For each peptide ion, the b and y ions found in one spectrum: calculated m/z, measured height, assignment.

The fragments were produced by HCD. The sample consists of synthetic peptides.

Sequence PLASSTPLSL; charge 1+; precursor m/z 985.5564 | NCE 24
211.144 63 b2
219.134 7 y2
282.181 63 b3
332.218 5 y3
369.213 149 b4
429.271 619 y4
456.245 70 b5
530.318 213 y5
557.293 999 b6
617.350 56 y6
654.346 71 b7
704.383 124 y7
767.430 321 b8
775.420 147 y8
854.462 462 b9
888.504 18 y9

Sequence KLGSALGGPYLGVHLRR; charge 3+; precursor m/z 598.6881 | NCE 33
175.119 355 y1
242.186 90 b2
291.185 16 y4(2+)
299.208 17 b3
314.195 7 b7(2+)
331.220 8 y2
340.719 6 y5(2+)
369.230 19 y6(2+)
391.232 7 b9(2+)
425.772 12 y7(2+)
444.304 12 y3
457.277 18 b5
555.830 32 y9(2+)
570.361 18 b6
581.363 26 y4
584.341 64 y10(2+)
607.351 11 b13(2+)
612.852 229 y11(2+)
669.394 154 y12(2+)
684.404 15 b8
704.912 133 y13(2+)
748.428 113 y14(2+)
776.939 999 y15(2+)
810.473 12 b16(2+)
833.481 525 y16(2+)
1224.696 12 y11

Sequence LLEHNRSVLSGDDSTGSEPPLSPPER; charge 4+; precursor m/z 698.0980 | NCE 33
175.119 166 y1
227.175 64 b2
249.637 62 y4(2+)
293.153 23 y5(2+)
398.222 208 y7(2+)
401.214 58 y3
446.748 999 y8(2+)
475.264 24 b8(2+)
498.267 290 y4
531.806 68 b9(2+)
585.299 325 y5
607.320 41 b5
633.301 26 b18(3+)
661.347 89 b12(2+)
677.336 55 y13(2+)
718.860 206 b13(2+)
762.376 123 b14(2+)
795.436 501 y7
812.900 36 b15(2+)
841.411 158 b16(2+)
884.927 107 b17(2+)
892.489 362 y8
949.448 164 b18(2+)
1062.605 88 b9
1149.637 35 b10
1165.585 38 y11
1436.713 49 b13

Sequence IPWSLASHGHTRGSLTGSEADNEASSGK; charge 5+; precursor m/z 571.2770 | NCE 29
147.113 163 y1
189.603 17 y4(2+)
204.134 274 y2
211.144 190 b2
225.121 38 y5(2+)
291.166 295 y3
346.664 46 y7(2+)
378.198 848 y4
397.223 48 b3
404.178 22 y8(2+)
446.737 22 b8(2+)
449.235 999 y5
484.255 41 b4
567.966 32 b16(3+)
578.278 519 y6
586.973 217 b17(3+)
615.983 353 b18(3+)
658.998 398 b19(3+)
672.352 65 b12(2+)
682.677 99 b20(3+)
692.321 281 y7
721.019 225 b21(3+)
759.033 52 b22(3+)
807.348 165 y8
878.385 51 y9
879.955 46 b17(2+)
883.911 53 y18(2+)
923.471 79 b18(2+)
987.993 96 b19(2+)
1081.025 58 b21(2+)

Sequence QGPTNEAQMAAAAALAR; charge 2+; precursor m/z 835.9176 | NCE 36
175.119 298 y1
186.087 54 b2
246.156 111 y2
283.140 54 b3
359.240 94 y3
430.277 132 y4
501.314 190 y5
572.352 250 y6
643.389 406 y7
698.310 19 b7
714.426 730 y8
743.378 22 y15(2+)
845.466 825 y9
973.525 767 y10
1044.562 999 y11
1173.604 424 y12
1287.647 255 y13
1388.695 71 y14
1485.748 70 y15

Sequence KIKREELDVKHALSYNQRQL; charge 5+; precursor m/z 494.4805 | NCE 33
132.102 282 y1
219.147 66 b5(3+)
242.186 69 b2
260.160 40 y2
272.664 22 y4(2+)
329.685 43 y5(2+)
371.221 33 b9(3+)
392.737 51 b6(2+)
416.262 564 y3
449.279 74 b7(2+)
459.605 61 b11(3+)
483.284 479 b12(3+)
506.793 652 b8(2+)
520.979 346 b13(3+)
544.320 999 y4
549.990 502 b14(3+)
556.327 175 b9(2+)
604.344 192 b15(3+)
620.375 82 b10(2+)
642.358 194 b16(3+)
658.363 403 y5
679.370 34 y11(2+)
724.423 71 b12(2+)
780.965 65 b13(2+)
824.481 45 b14(2+)
906.012 38 b15(2+)
1012.579 82 b8
1111.647 56 b9

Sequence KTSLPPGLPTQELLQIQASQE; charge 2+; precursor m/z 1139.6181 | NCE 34
148.060 48 y1
230.150 97 b2
276.119 403 y2
317.182 46 b3
363.151 312 y3
430.266 983 b4
434.188 176 y4
527.319 115 b5
560.822 36 b11(2+)
562.247 263 y5
625.343 341 b12(2+)
675.331 78 y6
681.393 151 b7
681.885 283 b13(2+)
738.427 109 b14(2+)
794.477 999 b8
802.456 122 b15(2+)
803.389 62 y7
858.998 73 b16(2+)
891.530 36 b9
916.473 33 y8
958.546 67 b18(2+)
992.578 80 b10
1120.636 93 b11
1249.679 163 b12
1362.763 174 b13
1475.847 131 b14

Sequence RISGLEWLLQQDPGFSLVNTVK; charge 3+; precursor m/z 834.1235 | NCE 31
147.113 240 y1
246.181 126 y2
347.229 104 y3
421.730 170 b7(2+)
461.272 255 y4
478.272 275 b8(2+)
527.330 107 b5
531.303 409 y10(2+)
560.340 121 y5
656.373 588 b6
760.456 250 y7
842.452 700 b7
907.525 75 y8
955.536 999 b8
964.546 182 y9
1061.599 846 y10
1068.620 498 b9
1176.626 214 y11
1177.629 104 b21(2+)
1196.679 215 b10
1304.684 109 y12
1439.764 339 b12

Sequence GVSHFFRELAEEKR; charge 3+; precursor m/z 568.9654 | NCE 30
157.097 136 b2
175.119 295 y1
244.129 42 b3
303.214 286 y2
316.672 16 y5(2+)
373.214 14 y6(2+)
381.188 45 b4
416.217 53 b7(2+)
432.257 52 y3
480.738 87 b8(2+)
515.786 38 y8(2+)
528.257 42 b5
537.280 89 b9(2+)
561.299 113 y4
572.799 63 b10(2+)
589.320 332 y9(2+)
632.336 126 y5
637.320 68 b11(2+)
662.854 775 y10(2+)
701.841 127 b12(2+)
731.383 337 y11(2+)
745.420 43 y6
765.889 98 b13(2+)
774.900 999 y12(2+)
874.463 16 y7

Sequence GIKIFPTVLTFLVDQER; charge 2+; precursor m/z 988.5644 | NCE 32
171.113 98 b2
175.119 426 y1
299.208 114 b3
412.292 447 b4
432.220 232 y3
559.360 172 b5
646.315 44 y5
759.400 49 y6
906.468 97 y7
1007.516 153 y8
1120.600 152 y9
1320.716 107 y11
1417.769 999 y12
1564.837 520 y13
1677.921 127 y14

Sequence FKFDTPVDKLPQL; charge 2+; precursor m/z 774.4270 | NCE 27
132.102 3 y1
260.160 62 y2
276.171 373 b2
357.213 999 y3
423.239 142 b3
455.274 12 y8(2+)
470.297 85 y4
505.798 7 y9(2+)
538.266 161 b4
596.324 36 b10(2+)
598.392 71 y5
636.845 4 y11(2+)
639.314 211 b5
644.850 70 b11(2+)
700.893 104 y12(2+)
708.880 238 b12(2+)
713.419 54 y6
736.366 14 b6
812.488 15 y7
835.435 36 b7
909.540 360 y8
950.462 63 b8
1010.588 116 y9
1078.557 63 b9
1125.615 87 y10
1191.641 457 b10
1272.683 215 y11
1288.694 17 b11

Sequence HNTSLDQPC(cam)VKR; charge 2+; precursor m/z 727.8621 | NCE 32
175.119 226 y1
252.109 999 b2
303.214 62 y2
353.157 128 b3
440.189 51 b4
553.273 35 b5
562.313 25 y4
602.311 36 y10(2+)
659.366 462 y5
668.300 244 b6
787.424 719 y6
796.358 89 b7
902.451 292 y7
1015.535 174 y8
1102.567 427 y9
1152.510 26 b10
1203.615 806 y10
1280.605 52 b11
1317.658 562 y11

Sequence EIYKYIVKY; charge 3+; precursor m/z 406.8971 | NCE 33
182.081 466 y1
243.134 42 b2
310.176 999 y2
407.247 194 y6(2+)
409.245 436 y3
488.779 50 y7(2+)
522.329 168 y4
534.292 59 b4
685.392 213 y5
813.487 92 y6

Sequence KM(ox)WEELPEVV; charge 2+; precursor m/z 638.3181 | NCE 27
118.086 83 y1
217.155 283 y2
276.138 25 b2
417.197 35 b6(2+)
443.250 285 y4
462.217 19 b3
465.723 95 b7(2+)
530.244 72 b8(2+)
556.334 21 y5
579.779 38 b9(2+)
591.260 50 b4
720.302 101 b5
833.386 944 b6
930.439 23 b7
1059.482 999 b8
1158.550 123 b9